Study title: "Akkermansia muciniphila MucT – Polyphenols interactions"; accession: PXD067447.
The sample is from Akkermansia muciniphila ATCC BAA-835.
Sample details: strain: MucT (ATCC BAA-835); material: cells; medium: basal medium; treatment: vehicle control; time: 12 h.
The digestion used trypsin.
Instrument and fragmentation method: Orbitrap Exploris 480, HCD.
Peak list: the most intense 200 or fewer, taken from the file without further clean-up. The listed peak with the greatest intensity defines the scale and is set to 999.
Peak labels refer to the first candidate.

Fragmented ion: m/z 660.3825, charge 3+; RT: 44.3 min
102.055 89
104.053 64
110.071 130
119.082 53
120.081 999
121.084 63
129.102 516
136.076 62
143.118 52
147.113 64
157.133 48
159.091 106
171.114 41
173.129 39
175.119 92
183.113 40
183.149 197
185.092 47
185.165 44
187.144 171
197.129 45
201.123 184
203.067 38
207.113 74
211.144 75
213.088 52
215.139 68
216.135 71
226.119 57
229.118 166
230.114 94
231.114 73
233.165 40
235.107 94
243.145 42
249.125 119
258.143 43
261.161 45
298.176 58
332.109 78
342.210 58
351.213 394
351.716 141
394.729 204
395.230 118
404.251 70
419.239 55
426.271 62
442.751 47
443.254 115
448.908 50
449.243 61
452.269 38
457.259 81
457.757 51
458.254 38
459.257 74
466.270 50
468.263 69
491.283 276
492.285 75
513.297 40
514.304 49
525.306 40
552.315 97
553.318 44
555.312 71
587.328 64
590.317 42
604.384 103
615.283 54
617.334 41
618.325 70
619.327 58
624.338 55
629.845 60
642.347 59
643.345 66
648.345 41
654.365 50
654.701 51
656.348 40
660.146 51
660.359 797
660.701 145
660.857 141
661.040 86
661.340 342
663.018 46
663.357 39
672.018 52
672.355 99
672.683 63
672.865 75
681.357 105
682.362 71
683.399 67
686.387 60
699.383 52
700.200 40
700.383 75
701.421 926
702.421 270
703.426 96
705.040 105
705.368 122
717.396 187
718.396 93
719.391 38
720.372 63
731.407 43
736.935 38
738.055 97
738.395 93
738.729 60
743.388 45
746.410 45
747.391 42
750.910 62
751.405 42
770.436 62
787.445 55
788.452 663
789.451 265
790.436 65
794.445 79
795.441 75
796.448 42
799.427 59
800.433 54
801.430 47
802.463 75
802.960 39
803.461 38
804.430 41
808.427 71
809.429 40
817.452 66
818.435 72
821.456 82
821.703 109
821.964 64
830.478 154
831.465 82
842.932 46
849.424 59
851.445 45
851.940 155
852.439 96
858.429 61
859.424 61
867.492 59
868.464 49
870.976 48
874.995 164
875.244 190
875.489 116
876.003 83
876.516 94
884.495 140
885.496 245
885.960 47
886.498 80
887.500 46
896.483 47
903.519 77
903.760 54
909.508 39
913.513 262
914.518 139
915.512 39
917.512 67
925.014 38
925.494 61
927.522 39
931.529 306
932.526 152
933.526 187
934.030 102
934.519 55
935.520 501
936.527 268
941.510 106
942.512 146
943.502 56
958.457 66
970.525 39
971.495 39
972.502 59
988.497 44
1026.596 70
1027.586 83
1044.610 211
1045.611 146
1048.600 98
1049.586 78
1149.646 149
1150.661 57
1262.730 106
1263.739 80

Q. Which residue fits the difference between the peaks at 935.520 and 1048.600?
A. Measured gap 113.080 versus residue mass 113.084: a match to leucine or isoleucine (L/I).

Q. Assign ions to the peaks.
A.
* 147.113 = y1 +K
* 404.251 = y3 +KE
* 491.283 = y4 +S
* 701.421 = y6 +PI
* 351.213 = y6^2
* 788.452 = y7 +S
* 394.729 = y7^2
* 935.520 = y8 +F
* 468.263 = y8^2
* 1048.600 = y9 +L
* 1149.646 = y10 +T
* 1262.730 = y11 +L
* 933.526 = y16^2
* 229.118 = b2 +LD
* 618.325 = b5 +FNK
* 717.396 = b6 +V
* 830.478 = b7 +L
* 931.529 = b8 +T
* 466.270 = b8^2
* 1044.610 = b9 +L
* 129.102 = y1-H2O
* 258.143 = y2-H2O
* 342.210 = y6-H2O^2
* 770.436 = y7-H2O
* 917.512 = y8-H2O
* 459.257 = y8-H2O^2
* 736.935 = y13-NH3^2
* 867.492 = y15-NH3^2
* 925.014 = y16-NH3^2
* 699.383 = b6-H2O
* 913.513 = b8-H2O
* 457.259 = b8-H2O^2
* 1026.596 = b9-H2O
* 1027.586 = b9-NH3
* 201.123 = a2
* 183.149 = int(PI-CO)
* 185.092 = int(SP)
* 187.144 = int(LT-CO)
* 197.129 = int(LT-H2O)
* 207.113 = int(FS-CO)
* 211.144 = int(PI)
* 215.139 = int(LT)
* 216.135 = int(SK)
* 233.165 = int(LF-CO)
* 235.107 = int(FS)
* 243.145 = int(NK)
* 261.161 = int(LF)
* 298.176 = int(SPI)
* 426.271 = int(PISK)
* 449.243 = int(TLFS)
* 555.312 = int(PISKE)
* 102.055 = immonium E
* 120.081 = immonium F
* 121.084 = immonium F 13C
* 351.716 = y6^2 13C
* 395.230 = y7^2 13C
* 457.757 = b8-H2O^2 13C
* 492.285 = y4 13C
* 619.327 = b5 13C
* 702.421 = y6 13C
* 703.426 = y6 13C2
* 718.396 = b6 13C
* 789.451 = y7 13C
* 914.518 = b8-H2O 13C
* 932.526 = b8 13C
* 934.030 = y16^2 13C
* 936.527 = y8 13C
* 1045.611 = b9 13C
* 1263.739 = y11 13C

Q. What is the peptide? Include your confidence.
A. LDFNKVLTLFSPISKEK
Estimated probability: 99%
Probable co-eluting peptide: EFSDELSTKFLETYLR (3+), giving y1 175.119, y4 552.315, y5 681.357, y6 794.445, y7 941.510